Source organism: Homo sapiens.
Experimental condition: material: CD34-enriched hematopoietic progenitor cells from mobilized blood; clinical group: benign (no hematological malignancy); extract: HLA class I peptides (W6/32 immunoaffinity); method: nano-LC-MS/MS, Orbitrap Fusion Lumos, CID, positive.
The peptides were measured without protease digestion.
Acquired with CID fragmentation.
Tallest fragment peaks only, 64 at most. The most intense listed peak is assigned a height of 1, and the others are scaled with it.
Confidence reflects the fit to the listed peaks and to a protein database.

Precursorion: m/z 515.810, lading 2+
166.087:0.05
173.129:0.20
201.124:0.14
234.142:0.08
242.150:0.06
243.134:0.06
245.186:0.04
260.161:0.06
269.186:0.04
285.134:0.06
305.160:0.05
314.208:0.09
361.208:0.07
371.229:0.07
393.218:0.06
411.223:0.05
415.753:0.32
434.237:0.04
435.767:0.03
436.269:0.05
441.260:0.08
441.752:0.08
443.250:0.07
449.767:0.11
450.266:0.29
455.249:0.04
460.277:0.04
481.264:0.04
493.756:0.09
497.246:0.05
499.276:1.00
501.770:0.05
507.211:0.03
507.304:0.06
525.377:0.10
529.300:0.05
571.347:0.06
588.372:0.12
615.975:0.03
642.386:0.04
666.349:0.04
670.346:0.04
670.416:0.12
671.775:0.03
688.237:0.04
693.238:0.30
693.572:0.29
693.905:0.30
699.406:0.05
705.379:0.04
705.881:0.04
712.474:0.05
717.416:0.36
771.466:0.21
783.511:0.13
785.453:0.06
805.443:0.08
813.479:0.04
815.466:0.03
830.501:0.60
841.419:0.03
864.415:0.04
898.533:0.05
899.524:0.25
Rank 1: SLIEKVTQL, probability 99%
Intensity explained: 48%
Cleavages seen: 7 of 8
Protein match: Kinesin-like protein KIF15 (KIF15, Q9NS87)
Protein positions: 434-442
Protein's organism: Homo sapiens
Observed mass: 1029.605 Da
Order not shown by the fragments: S1-L2
Explained peaks:
166.087:0.05 <unassigned>
173.129:0.20 <a2+>
201.124:0.14 <b2+>
234.142:0.08 <unassigned>
242.150:0.06 <y2-H2O+>
243.134:0.06 <y2-NH3+>
245.186:0.04 <unassigned>
260.161:0.06 <y2+>
269.186:0.04 <unassigned>
285.134:0.06 <unassigned>
305.160:0.05 <unassigned>
314.208:0.09 <b3+>
361.208:0.07 <y3+>
371.229:0.07 <internal IEK>
393.218:0.06 <unassigned>
411.223:0.05 <unassigned>
415.753:0.32 <y7++>
434.237:0.04 <unassigned>
435.767:0.03 <unassigned>
436.269:0.05 <unassigned>
441.260:0.08 <b8-H2O++>
441.752:0.08 <b8-NH3++>
443.250:0.07 <b4+>
449.767:0.11 <unassigned>
450.266:0.29 <b8++>
455.249:0.04 <unassigned>
460.277:0.04 <y4+>
481.264:0.04 <unassigned>
493.756:0.09 <unassigned>
497.246:0.05 <unassigned>
499.276:1.00 <unassigned>
501.770:0.05 <unassigned>
507.211:0.03 <unassigned>
507.304:0.06 <precursor-NH3++>
525.377:0.10 <unassigned>
529.300:0.05 <unassigned>
571.347:0.06 <b5+>
588.372:0.12 <y5+>
615.975:0.03 <unassigned>
642.386:0.04 <unassigned>
666.349:0.04 <unassigned>
670.346:0.04 <unassigned>
670.416:0.12 <b6+>
671.775:0.03 <unassigned>
688.237:0.04 <unassigned>
693.238:0.30 <unassigned>
693.572:0.29 <unassigned>
693.905:0.30 <unassigned>
699.406:0.05 <y6-H2O+>
705.379:0.04 <unassigned>
705.881:0.04 <unassigned>
712.474:0.05 <unassigned>
717.416:0.36 <y6+>
771.466:0.21 <b7+>
783.511:0.13 <unassigned>
785.453:0.06 <unassigned>
805.443:0.08 <unassigned>
813.479:0.04 <y7-NH3+>
815.466:0.03 <unassigned>
830.501:0.60 <y7+>
841.419:0.03 <unassigned>
864.415:0.04 <unassigned>
898.533:0.05 <unassigned>
899.524:0.25 <b8+>